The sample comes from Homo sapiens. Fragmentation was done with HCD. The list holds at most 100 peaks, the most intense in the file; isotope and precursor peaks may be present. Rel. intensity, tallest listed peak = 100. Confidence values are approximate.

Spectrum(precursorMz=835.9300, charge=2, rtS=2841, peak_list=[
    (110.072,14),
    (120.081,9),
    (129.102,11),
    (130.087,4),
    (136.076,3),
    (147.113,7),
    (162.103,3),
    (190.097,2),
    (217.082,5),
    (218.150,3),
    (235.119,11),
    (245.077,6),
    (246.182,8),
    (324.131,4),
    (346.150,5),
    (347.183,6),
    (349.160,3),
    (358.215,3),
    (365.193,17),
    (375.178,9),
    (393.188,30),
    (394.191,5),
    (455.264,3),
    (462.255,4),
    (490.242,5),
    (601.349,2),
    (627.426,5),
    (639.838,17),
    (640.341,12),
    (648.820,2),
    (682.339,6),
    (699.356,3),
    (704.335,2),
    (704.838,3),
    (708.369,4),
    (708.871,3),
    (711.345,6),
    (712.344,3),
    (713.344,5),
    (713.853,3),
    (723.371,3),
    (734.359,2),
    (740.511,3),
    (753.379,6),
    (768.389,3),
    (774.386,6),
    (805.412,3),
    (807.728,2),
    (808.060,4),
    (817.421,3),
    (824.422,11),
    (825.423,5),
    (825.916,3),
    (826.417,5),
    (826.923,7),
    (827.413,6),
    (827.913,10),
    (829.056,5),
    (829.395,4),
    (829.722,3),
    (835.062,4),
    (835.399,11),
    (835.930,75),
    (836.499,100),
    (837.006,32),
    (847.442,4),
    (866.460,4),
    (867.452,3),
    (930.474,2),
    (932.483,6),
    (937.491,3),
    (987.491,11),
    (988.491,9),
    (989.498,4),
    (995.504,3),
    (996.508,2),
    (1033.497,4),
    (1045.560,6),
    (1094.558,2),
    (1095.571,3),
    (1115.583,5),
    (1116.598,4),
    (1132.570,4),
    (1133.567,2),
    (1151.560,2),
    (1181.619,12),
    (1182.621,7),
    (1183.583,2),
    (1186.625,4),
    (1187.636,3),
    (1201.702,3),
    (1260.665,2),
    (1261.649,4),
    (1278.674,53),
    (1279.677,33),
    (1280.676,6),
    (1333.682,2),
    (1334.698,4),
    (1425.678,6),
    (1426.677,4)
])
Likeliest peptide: PGTHPPFITFNSEVK (almost certain)
Theoretical neutral mass: 1669.8464 Da
Precursor mass error: -0.6 ppm
Intensity explained: 57%
Precursor neutral mass: 1669.845 Da
Stretches of unproven order: P1-T3, P6-F7
Fragment assignments:
y1+ +K 147.113
y2+ +V 246.182
y4+ +SE 462.255
y6+ +FN 723.371
y7+ +T 824.422
y8+ +I 937.491
y10+ +PF 1181.619
y11+ +P 1278.674
y11++ 639.838
y12++ +H 708.369
b4+ 393.188
b5+ +P 490.242
b7+ +PF 734.359
b8+ +I 847.442
b10+ +TF 1095.571
b12++ +NS 648.820
b13+ +E 1425.678
b13++ 713.344
y1-H2O+ 129.102
y1-NH3+ 130.087
y11-H2O+ 1260.665
y11-NH3+ 1261.649
y12-H2O++ 699.356
b4-H2O+ 375.178
b9-H2O+ 930.474
b13-H2O++ 704.335
b13-NH3++ 704.838
a4+ 365.193
p-H2O++ 826.923
p-NH3++ 827.413
p++ 835.930
internal SE 217.082
internal HP 235.119
internal PFI 358.215
internal PPFI 455.264
Imm-H 110.072
Imm-F 120.081
b4+ 13C 394.191
y11++ 13C 640.341
y12++ 13C 708.871
y7+ 13C 825.423
p-NH3++ 13C 827.913
y10+ 13C 1182.621
y11+ 13C 1279.677
y11+ 13C2 1280.676
b13+ 13C 1426.677